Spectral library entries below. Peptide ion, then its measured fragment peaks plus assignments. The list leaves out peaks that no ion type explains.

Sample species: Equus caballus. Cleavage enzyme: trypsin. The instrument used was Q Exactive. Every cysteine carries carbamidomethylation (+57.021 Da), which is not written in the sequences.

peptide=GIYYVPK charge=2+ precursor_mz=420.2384
101.108|3 immonium K;129.103|100 y1-H2O+;130.087|7 y1-NH3+;136.076|4 immonium Y
147.113|15 y1+;153.103|7 b2-H2O+;171.113|12 b2+;226.155|10 y2-H2O+
227.139|2 y2-NH3+;244.166|57 y2+;343.235|6 y3+;426.203|2 int YYV
497.240|3 b4+;596.308|2 b5+;669.362|8 y5+
Match probability: 0.95